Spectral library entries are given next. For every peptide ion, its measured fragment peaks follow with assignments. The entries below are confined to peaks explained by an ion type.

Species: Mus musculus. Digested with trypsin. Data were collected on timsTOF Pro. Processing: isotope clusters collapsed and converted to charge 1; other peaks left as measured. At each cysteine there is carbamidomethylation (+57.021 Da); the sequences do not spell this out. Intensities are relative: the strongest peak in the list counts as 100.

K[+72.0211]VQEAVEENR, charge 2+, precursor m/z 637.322
* 272.199/2 <a2>
* 300.193/2 <b2>
* 418.202/2 <y3>
* 428.249/4 <b3>
* 547.246/8 <y4>
* 557.292/3 <b4>
* 646.314/7 <y5>
* 717.351/6 <y6>
* 727.399/3 <b6>
* 846.396/10 <y7>
* 974.455/19 <y8>
* 1073.514/2 <y9>
* 1273.636/100 <p>
P(correct): 90%

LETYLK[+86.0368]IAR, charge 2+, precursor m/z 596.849
* 215.141/4 <a2>
* 243.133/3 <b2>
* 246.157/2 <y2>
* 344.182/4 <b3>
* 359.239/4 <y3>
* 466.784/2 <y7-18(2+)>
* 467.269/2 <y7-17(2+)>
* 573.372/30 <y4>
* 686.455/53 <y5>
* 834.466/7 <b6>
* 849.517/39 <y6>
* 929.531/1 <b7-18>
* 932.556/2 <y7-18>
* 950.568/100 <y7>
* 1061.602/4 <y8-18>
* 1079.608/7 <y8>
P(correct): 90%